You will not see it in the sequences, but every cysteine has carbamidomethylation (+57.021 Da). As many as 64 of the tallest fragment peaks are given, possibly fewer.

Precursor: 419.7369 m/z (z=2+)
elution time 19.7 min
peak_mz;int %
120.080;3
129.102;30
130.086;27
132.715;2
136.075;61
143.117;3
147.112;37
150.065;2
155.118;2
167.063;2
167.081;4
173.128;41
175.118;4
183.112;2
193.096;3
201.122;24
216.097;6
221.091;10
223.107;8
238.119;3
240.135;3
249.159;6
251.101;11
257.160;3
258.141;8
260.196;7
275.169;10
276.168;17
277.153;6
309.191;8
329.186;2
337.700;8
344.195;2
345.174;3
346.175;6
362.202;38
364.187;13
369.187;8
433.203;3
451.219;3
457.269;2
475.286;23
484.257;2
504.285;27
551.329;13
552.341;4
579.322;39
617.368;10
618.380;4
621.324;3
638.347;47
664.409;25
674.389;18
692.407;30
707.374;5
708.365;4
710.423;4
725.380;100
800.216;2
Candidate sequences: {"ISYLSQK": 0.99}
Modifications: none
Formula: C38H63N9O12
Monoisotopic mass: 837.4596 Da
Mass error: -0.4 ppm
Share of listed intensity explained: 65%
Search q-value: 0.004
Protein match: COP9 signalosome complex subunit 2 (csn-2, O01422)
Residues: 371-377
Taxon: Caenorhabditis elegans
Measured neutral mass: 837.459 Da
Order not shown by the fragments: none
Fragment matches:
147.112 → y(1)
275.169 → y(2)
362.202 → y(3)
475.286 → y(4)
638.347 → y(5)
725.380 → y(6)
201.122 → b(2)
364.187 → b(3)
129.102 → y(1)-18
130.086 → y(1)-17
257.160 → y(2)-18
258.141 → y(2)-17
345.174 → y(3)-17
621.324 → y(5)-17
707.374 → y(6)-18
183.112 → b(2)-18
346.175 → b(3)-18
173.128 → a(2)
216.097 → int. SQ
223.107 → int. SY-28
249.159 → int. YL-28
251.101 → int. SY
277.153 → int. YL
451.219 → int. SYLS
136.075 → immonium Y

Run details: The biological material was derived from Caenorhabditis elegans. The proteins had been digested by trypsin. Tandem mass spectra were obtained on Orbitrap Exploris 480 by means of HCD fragmentation.